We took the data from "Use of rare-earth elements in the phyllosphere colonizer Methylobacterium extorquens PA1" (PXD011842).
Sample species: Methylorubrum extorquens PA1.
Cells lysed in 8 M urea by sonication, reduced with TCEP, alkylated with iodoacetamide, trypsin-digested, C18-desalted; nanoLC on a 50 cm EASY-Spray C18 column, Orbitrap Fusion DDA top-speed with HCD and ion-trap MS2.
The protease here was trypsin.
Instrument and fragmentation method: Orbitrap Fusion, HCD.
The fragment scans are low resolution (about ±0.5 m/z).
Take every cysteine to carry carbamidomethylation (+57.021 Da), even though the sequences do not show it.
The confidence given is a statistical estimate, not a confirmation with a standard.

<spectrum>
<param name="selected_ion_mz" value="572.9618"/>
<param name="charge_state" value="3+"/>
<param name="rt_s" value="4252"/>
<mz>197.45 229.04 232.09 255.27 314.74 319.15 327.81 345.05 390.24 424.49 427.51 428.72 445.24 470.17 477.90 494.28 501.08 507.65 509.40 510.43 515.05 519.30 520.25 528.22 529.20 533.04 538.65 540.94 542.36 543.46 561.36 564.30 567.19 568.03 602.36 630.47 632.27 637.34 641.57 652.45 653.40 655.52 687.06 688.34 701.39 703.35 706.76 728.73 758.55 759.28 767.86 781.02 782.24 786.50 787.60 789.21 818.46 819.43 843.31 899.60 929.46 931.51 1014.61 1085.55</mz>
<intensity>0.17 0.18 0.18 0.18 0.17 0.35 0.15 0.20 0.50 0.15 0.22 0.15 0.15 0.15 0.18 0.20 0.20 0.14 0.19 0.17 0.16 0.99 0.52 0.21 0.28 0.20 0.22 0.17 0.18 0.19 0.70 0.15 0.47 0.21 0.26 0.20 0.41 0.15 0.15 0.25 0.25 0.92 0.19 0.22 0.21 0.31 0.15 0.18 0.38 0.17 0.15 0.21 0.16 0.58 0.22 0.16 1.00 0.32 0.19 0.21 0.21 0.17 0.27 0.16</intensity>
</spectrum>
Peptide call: DRIGVNMIDALEASGR, 0.99
Mods: none; Molecular formula: C70H121N23O25S; Mass error: +0.6 ppm; Intensity explained: 43%; Cleavages seen: 8 of 15; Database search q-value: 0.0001; Precursor neutral mass: 1715.864 Da
Labelled peaks: y2 at 232.09; y3 at 319.15; y4 at 390.24; y5 at 519.30; b10++ at 543.46; precursor-H2O+++ at 567.19; y6 at 632.27; b6-H2O at 637.34; b6 or b12-H2O++ at 655.52; y7 at 703.35; b7 at 786.50; b7 M+1 at 787.60; y8 at 818.46; y8 M+1 at 819.43; b8 at 899.60; y9 at 931.51; b9 at 1014.61; b10 at 1085.55